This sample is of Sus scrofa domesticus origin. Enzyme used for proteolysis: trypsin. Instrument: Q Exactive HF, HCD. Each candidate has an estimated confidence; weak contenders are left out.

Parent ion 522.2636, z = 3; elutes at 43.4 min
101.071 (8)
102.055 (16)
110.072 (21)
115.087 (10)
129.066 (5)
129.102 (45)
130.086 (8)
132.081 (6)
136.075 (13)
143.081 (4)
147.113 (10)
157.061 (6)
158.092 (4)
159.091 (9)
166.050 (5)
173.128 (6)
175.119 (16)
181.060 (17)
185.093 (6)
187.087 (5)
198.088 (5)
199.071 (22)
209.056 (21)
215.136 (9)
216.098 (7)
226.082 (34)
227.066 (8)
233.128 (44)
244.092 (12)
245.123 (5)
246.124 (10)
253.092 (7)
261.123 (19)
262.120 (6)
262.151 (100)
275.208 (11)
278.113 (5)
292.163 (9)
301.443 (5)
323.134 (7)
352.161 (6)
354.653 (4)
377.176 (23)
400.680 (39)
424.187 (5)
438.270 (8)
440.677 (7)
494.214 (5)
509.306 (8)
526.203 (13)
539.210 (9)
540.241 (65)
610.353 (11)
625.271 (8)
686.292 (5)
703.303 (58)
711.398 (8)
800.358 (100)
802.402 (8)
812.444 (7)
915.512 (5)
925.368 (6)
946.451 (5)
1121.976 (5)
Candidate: SWHDVQTTTAYKK
Est. probability: 99%
Also possible: n/a
Mods: none; Formula: C70H105N19O22; Calculated mass: 1563.7682 Da; Explained intensity: 20%; Cleavages seen: 9 of 12; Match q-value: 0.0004; From protein: TPD52 like 1 (TPD52L1, A0A4X1TQR2); Protein positions: 139-151; Organism: Sus scrofa; Order not fixed by the main ion series: S1-D4
Marked peaks: y1 (147.113), y2 (275.208), y3 (438.270), y4 (509.306), y5 (610.353), y6 (711.398), y7 (812.444), b4 (526.203), b5 (625.271), y1-H2O (129.102), y1-NH3 (130.086), a2 (246.124), immonium Q (101.071), immonium H (110.072), immonium Y (136.075), immonium W (159.091)
Looks chimeric with: ENPYYDSR/2 at m/z 522.22, with y1 (175.119), b2 (244.092), y2 (262.151), y3 (377.176), y4 (540.241), y5 (703.303), y6 (800.358)